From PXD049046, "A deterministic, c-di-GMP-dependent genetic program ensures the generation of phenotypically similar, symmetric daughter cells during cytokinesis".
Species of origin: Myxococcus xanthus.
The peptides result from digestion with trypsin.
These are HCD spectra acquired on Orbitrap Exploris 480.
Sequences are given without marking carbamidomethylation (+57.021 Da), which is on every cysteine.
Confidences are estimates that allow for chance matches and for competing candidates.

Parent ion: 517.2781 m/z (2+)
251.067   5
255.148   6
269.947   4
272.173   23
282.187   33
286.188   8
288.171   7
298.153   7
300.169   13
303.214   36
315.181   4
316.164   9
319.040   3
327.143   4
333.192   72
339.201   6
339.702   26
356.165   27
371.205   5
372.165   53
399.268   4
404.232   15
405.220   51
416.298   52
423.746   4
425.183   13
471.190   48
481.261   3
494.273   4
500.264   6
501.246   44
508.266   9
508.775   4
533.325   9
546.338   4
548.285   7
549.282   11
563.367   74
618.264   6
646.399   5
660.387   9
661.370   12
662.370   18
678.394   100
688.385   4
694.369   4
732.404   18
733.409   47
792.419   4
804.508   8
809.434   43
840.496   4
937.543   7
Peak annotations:
303.214	y2+
416.298	y3+
563.367	y4+
282.187	y4++
678.394	y5+
339.702	y5++
809.434	y6+
405.220	y6++
356.165	b3+
471.190	b4+
618.264	b5+
286.188	y2-NH3+
399.268	y3-NH3+
546.338	y4-NH3+
660.387	y5-H2O+
661.370	y5-NH3+
Hits: {"[-17.0265]-QLMDFLKR": "99%"}
Monoisotopic mass: 1032.5426 Da
Precursor mass error: -1.0 ppm
Bonds covered: 5 of 7
Residues the ladder does not order: Q1-L2, K7-R8